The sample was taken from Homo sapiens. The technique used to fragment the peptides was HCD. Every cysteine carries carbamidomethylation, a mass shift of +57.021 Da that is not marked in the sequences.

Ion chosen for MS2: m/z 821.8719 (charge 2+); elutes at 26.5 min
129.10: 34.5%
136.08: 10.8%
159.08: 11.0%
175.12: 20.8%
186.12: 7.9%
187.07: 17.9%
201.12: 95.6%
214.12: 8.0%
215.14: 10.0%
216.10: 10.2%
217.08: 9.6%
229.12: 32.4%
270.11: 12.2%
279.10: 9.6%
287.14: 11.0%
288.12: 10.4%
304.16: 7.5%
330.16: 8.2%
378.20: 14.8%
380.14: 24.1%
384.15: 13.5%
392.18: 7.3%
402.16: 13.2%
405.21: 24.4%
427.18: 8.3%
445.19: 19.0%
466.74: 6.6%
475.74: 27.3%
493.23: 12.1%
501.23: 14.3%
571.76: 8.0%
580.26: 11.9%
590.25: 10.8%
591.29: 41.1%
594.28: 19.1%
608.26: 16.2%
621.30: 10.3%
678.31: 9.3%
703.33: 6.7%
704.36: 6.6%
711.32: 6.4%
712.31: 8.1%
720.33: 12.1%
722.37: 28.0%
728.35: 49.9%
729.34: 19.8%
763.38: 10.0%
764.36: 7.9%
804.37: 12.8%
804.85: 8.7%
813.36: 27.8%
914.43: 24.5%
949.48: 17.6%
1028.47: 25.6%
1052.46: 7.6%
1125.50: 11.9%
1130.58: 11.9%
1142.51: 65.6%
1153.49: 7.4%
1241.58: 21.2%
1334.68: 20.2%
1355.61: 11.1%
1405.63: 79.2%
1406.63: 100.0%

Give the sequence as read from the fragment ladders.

Converting the precursor at m/z 821.8719 (2+) to neutral mass gives 1641.729 Da.

The y ladder begins at 19.018 (water plus a proton) and is read from the C-terminus:
y1 175.12: +156.10 = R
y2 304.16: +129.04 = E
y3 405.21: +101.05 = T
y4 591.29: +186.08 = W
y5 728.35: +137.06 = H
y6 914.43: +186.08 = W
y7 1028.47: +114.04 = N
y8 1142.51: +114.04 = N
y9 1241.58: +99.07 = V
Subtract the last y ion from the whole peptide (MH+): 401.16 = a stretch that the mass alone does not identify

b ions: N-terminus first, starting mass one proton (1.007):
b? 187.07: +186.06 = a gap consistent with W, or A + D, or E + G
b? 288.12: +101.05 = T
b? 402.16: +114.04 = N
b? 501.23: +99.07 = V
b? 1052.46: +551.23 = a stretch that the mass alone does not identify

These singly charged ions give only part of the sequence: <gap 186.06>TNVNNWHWTER.

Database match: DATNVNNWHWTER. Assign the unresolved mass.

186.06: DA, 186.064 by calculation
Total: 1641.728 Da calculated, 1641.729 Da from the precursor.

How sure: 0.99
Peak annotations: 175.12 = y1; 304.16 = y2; 405.21 = y3; 591.29 = y4; 728.35 = y5; 914.43 = y6; 1028.47 = y7; 1142.51 = y8; 571.76 = y8^2+; 1241.58 = y9; 678.31 = y10^2+; 764.36 = y12^2+; 187.07 = b2; 288.12 = b3; 402.16 = b4; 501.23 = b5; 1052.46 = b9; 287.14 = y2-17; 711.32 = y5-17; 1125.50 = y8-17; 720.33 = y11-17^2+; 270.11 = b3-18; 384.15 = b4-18; 159.08 = a2; 813.36 = prec-17^2+